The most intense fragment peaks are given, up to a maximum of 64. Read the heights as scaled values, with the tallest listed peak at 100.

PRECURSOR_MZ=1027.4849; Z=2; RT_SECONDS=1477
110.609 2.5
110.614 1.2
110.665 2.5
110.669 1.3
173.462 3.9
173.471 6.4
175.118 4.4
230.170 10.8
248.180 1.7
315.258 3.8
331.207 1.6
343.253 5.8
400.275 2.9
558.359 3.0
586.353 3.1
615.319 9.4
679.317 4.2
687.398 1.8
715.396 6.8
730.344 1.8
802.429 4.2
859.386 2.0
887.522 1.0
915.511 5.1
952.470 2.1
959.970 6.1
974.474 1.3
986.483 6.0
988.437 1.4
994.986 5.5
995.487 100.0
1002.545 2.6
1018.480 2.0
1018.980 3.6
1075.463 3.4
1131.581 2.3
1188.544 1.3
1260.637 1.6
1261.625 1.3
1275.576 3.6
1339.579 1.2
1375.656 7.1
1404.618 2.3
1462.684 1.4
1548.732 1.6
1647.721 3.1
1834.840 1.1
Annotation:
175.118: y1 +R
331.207: y3 +GV
679.317: y6 +SNM[Oxidation]
1339.579: y12
343.253: b1 +[TMT6plex]-L
400.275: b2 +G
586.353: b3 +W
715.396: b4 +E
802.429: b5 +S
915.511: b6 +L
1002.545: b7 +S
1131.581: b8 +E
1260.637: b9 +E
1375.656: b10 +D
1462.684: b11 +S
615.319: y6-CH4SO
730.344: y7-CH4SO
859.386: y8-CH4SO
988.437: y9-CH4SO
1075.463: y10-CH4SO
1188.544: y11-CH4SO
1275.576: y12-CH4SO
1404.618: y13-CH4SO
1647.721: y15-CH4SO
315.258: a1
558.359: a3
687.398: a4
887.522: a6
995.487: precursor-CH4SO++
1018.480: precursor-H2O++
1018.980: precursor-NH3++
230.170: intact tag
First choice: [TMT6plex]-LGWESLSEEDSNM[Oxidation]GVR
Est. probability: 0.99
Competing matches: nothing close
Modified residues: a TMT 6/10/11-plex tag on the N-terminus and oxidation on M13; Mass error: -3.5 ppm; Bonds covered: 13 of 15; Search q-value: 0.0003; Species: Chaetomium thermophilum; Measured neutral mass: 2052.955 Da; Order not shown by the fragments: N12-M13, G14-V15

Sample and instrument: The biological material was derived from Thermochaetoides thermophila. Experimental condition: strain: CGMCC 3.17990; material: mycelium; medium: CCM medium; time: 3 days growth; temperature: 30, 50 and 55 °C mixed in one TMT set; fraction: 4. Digestion was done with trypsin. The instrument was Q Exactive Plus, and the fragmentation method was HCD.